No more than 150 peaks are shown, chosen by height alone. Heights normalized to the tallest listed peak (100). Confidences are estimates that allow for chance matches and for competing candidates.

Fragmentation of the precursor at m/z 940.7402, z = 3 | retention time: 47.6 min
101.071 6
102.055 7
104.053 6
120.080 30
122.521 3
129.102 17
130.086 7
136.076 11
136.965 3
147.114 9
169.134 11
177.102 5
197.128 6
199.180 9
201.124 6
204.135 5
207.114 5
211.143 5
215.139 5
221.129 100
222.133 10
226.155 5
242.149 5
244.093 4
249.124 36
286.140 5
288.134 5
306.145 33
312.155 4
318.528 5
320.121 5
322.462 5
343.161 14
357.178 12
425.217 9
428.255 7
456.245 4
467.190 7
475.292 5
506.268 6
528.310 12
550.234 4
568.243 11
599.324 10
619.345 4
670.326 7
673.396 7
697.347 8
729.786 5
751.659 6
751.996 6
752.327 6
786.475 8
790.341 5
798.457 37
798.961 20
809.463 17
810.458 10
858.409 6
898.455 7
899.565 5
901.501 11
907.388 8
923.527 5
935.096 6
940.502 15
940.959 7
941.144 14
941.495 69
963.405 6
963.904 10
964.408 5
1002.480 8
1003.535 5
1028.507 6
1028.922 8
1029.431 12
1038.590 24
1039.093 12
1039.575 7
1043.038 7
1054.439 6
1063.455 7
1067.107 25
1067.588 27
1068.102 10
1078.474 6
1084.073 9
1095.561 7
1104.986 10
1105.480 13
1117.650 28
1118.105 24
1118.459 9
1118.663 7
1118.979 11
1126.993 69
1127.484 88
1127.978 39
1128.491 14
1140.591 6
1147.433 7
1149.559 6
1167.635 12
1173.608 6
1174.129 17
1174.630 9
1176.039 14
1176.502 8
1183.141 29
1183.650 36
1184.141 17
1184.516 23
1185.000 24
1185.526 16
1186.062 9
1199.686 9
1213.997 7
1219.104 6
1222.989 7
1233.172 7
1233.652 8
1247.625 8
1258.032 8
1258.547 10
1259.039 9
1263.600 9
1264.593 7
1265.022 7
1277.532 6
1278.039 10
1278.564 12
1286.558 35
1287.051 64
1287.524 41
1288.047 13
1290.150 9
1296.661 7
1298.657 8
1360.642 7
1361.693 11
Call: unknown
Observed mass: 2819.199 Da

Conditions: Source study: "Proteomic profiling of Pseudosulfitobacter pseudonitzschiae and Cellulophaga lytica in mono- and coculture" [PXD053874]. The study's record names Cellulophaga lytica and Pseudosulfitobacter pseudonitzschiae. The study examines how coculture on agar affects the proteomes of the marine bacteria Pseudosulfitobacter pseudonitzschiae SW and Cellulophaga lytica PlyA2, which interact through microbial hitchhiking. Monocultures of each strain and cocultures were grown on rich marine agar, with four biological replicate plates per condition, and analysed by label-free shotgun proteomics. Recorded for this sample: material: cells from agar colonies; medium: RMAR agar (1.2% agar). Proteins were digested with trypsin. MS2 spectra: HCD, acquired on Orbitrap Exploris 480.